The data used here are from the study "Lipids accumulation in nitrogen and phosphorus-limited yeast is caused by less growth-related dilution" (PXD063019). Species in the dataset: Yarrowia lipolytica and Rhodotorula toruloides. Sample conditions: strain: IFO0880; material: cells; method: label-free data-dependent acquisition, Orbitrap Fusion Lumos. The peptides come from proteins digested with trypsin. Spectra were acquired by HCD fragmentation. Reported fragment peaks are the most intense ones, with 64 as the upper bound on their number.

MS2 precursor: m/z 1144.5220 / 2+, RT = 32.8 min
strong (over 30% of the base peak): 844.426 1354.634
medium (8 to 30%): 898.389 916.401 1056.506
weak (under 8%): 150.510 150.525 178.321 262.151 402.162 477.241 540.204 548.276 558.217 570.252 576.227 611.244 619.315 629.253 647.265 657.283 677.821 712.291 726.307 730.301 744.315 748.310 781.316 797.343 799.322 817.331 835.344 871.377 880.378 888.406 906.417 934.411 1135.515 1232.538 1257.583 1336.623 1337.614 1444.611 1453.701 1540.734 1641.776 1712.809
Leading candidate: TAGGDSSATSVPNSPDPGAAASQSR - firm, 99%
Elemental formula: C90H146N30O40
Mass error: -0.8 ppm
Cleavages seen: 13 of 24
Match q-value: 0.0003
Taxon: Rhodotorula toruloides
Order taken from the database: T1-D5, N13-S14, P15-D16, P17-A19, S22-Q23, S24-R25
Marked peaks: 1354.634 -> y14 | 844.426 -> y9 | 916.401 -> b11-H2O | 1056.506 -> y11 | 934.411 -> b11 | 1453.701 -> y15 | 1540.734 -> y16 | 817.331 -> b10-H2O | 629.253 -> b8-H2O | 1641.776 -> y17 | 730.301 -> b9-H2O | 647.265 -> b8 | 477.241 -> y4 | 1337.614 -> y14-NH3 | 748.310 -> b9 | 619.315 -> y6 | 558.217 -> b7-H2O | 835.344 -> b10 | 576.227 -> b7 | 548.276 -> y5 | 1336.623 -> y14-H2O | 677.821 -> y14^2+ | 1232.538 -> b14 | 1712.809 -> y18 | 1257.583 -> y13 | 402.162 -> b5 | 262.151 -> y2 | 1135.515 -> p-H2O^2+ | 1444.611 -> b16 | 906.417 -> a11